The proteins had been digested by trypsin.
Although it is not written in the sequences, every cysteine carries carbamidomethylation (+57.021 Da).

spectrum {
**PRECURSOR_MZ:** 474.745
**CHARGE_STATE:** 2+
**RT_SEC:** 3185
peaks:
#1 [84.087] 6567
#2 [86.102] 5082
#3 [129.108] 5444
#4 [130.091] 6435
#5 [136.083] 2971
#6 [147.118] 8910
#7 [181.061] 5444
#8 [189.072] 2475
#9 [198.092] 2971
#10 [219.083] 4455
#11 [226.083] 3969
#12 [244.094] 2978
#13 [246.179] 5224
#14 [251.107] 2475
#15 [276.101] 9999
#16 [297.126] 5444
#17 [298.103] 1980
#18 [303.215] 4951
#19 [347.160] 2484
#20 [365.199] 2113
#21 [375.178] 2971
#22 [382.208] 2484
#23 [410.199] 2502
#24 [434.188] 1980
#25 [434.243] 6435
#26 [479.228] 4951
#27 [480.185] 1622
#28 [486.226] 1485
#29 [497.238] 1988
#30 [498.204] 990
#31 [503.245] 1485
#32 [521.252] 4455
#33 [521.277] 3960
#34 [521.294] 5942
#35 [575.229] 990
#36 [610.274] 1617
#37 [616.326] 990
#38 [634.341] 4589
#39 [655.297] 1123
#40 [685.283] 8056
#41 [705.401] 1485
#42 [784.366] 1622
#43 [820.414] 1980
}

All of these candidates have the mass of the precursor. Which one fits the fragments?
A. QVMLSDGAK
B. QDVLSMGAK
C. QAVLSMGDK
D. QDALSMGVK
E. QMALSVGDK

Which one? D, QDALSMGVK.

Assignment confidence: 0.99
Matched peaks:
- y2, 246.18
- y4, 434.24
- y5, 521.28
- y7, 705.40
- y8, 820.41
- b2, 244.09
- b2-18, 226.08
- b3-17, 298.10
- b4-18, 410.20
- b5-18, 497.24
- b8-18, 784.37
- int(SMG), 276.10